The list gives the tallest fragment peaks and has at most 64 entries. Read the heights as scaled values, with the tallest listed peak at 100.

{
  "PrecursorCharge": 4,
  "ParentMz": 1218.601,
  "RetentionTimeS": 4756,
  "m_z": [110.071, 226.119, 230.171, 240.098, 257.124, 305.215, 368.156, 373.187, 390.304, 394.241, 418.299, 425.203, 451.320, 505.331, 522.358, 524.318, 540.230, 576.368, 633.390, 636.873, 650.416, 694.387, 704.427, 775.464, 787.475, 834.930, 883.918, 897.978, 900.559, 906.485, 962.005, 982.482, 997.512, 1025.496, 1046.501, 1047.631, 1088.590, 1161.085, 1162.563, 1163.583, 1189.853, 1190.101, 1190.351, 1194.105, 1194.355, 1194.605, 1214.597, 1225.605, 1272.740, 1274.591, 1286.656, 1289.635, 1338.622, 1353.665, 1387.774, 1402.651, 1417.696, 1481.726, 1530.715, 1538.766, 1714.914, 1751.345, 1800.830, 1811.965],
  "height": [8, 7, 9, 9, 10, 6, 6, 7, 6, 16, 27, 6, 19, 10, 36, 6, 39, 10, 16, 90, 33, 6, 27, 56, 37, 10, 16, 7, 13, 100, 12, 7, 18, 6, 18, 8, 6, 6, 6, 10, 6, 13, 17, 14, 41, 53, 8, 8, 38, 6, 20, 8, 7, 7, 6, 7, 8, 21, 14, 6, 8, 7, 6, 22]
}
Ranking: {"[TMTpro]-LSAGAAPSEES[Phospho]PERPVEPTEEQQQQPPTEDPQFLHQAK[TMTpro]": "98%"}
Modifications: a TMTpro tag on the N-terminus, phosphorylation on S11 and a TMTpro tag on K38
Theoretical neutral mass: 4870.3584 Da
Matched intensity: 90%
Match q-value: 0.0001
Observed mass: 4870.375 Da
Stretches of unproven order: P7-E9, E10-R14, P15-E17, P18-E21, P27-E29, P31-Q32
Fragment assignments: 110.071 immonium H; 226.119 internal QP; 257.124 internal QQ; 305.215 intact tag; 373.187 internal PQF; 390.304 a1+; 394.241 y4++; 418.299 b1+; 425.203 internal PPTE; 451.320 y1+; 505.331 b2+; 522.358 y2+; 524.318 y6++; 540.230 internal PPTED; 576.368 b3+; 633.390 b4+; 636.873 y8++; 650.416 y3+; 694.387 y9++; 704.427 b5+; 775.464 b6+; 787.475 y4+; 834.930 b14-H3PO4++; 883.918 b14++; 897.978 y13-NH3++; 900.559 y5+; 906.485 y13++; 962.005 y14-NH3++; 997.512 b17-H3PO4++; 1046.501 b17++; 1047.631 y6+; 1088.590 b9+; 1161.085 b20-H3PO4++; 1194.105 parent-H3PO4++++; 1194.355 parent-H3PO4++++ isotope; 1194.605 parent-H3PO4++++ 2nd isotope; 1225.605 b21-H3PO4++; 1272.740 y8+; 1274.591 b21++; 1286.656 b11-H3PO4+; 1289.635 b22-H3PO4++; 1338.622 b22++; 1353.665 b23-H3PO4++; 1387.774 y9+; 1402.651 b23++; 1417.696 b24-H3PO4++; 1481.726 b25-H3PO4++; 1530.715 b25++; 1714.914 y12+; 1751.345 b30-H3PO4++; 1811.965 y13+

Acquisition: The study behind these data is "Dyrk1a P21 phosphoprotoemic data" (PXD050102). The sample derives from Mus musculus. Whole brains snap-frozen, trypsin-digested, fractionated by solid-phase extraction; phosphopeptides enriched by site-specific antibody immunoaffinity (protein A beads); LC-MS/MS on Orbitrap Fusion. Conditions of this sample: material: whole brain; time: postnatal day 21; extract: phosphopeptide immunoaffinity enrichment. The proteins were cleaved with trypsin. Spectra from Orbitrap Fusion, fragmentation method HCD.